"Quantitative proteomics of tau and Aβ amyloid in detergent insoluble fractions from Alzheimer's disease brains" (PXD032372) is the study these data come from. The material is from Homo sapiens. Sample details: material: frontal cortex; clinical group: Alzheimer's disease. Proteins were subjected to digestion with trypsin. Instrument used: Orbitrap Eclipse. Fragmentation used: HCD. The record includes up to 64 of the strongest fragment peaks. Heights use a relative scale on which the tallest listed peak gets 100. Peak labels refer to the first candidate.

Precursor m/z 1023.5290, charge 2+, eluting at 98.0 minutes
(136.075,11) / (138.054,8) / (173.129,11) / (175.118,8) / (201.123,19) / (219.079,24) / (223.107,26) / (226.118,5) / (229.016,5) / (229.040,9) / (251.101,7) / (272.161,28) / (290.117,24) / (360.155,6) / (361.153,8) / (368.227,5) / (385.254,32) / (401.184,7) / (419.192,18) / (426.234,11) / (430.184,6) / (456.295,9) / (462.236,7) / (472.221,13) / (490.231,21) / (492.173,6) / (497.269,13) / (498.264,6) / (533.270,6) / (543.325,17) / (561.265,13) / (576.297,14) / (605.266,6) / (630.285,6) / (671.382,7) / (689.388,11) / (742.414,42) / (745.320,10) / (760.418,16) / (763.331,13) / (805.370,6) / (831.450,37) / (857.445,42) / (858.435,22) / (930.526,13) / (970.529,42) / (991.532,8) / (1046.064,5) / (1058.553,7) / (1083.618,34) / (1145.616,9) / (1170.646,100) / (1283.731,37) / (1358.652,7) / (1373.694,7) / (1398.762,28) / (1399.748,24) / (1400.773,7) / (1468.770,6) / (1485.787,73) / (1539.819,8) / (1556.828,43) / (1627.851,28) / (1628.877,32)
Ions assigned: 175.118 y1 +R, 385.254 y3 +PL, 456.295 y4 +A, 543.325 y5 +S, 671.382 y6 +Q, 742.414 y7 +A, 857.445 y8 +D, 970.529 y9 +L, 1083.618 y10 +L, 1170.646 y11 +S, 1283.731 y12 +I, 1398.762 y13 +D, 1485.787 y14 +S, 1556.828 y15 +A, 1627.851 y16 +A, 201.123 b2 +SL, 272.161 b3 +A, 419.192 b4 +M(+15.99), 490.231 b5 +A, 561.265 b6 +A, 763.331 b8 +SD, 368.227 y3-NH3, 1468.770 y14-NH3, 1539.819 y15-NH3, 401.184 b4-H2O, 426.234 b5-CH4SO, 472.221 b5-H2O, 497.269 b6-CH4SO, 630.285 b7-H2O, 745.320 b8-H2O, 173.129 a2, 462.236 a5, 533.270 a6, 991.532 precursor-CH4SO²⁺, 219.079 int(AM(+15.99)), 290.117 int(AM(+15.99)A), 361.153 int(AM(+15.99)AA)
Match: SLAM(+15.99)AASDISLLDAQSAPLR
Conf.: 0.99
Mass error: -1.4 ppm
Share of listed intensity explained: 72%
Backbone bonds with an ion: 17 of 19
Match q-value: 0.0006
Source protein: Beta-lactoglobulin (LGB, P02754)
Taxon: Bos taurus
Observed mass: 2045.043 Da
Peptide ends: one end was not made by the enzyme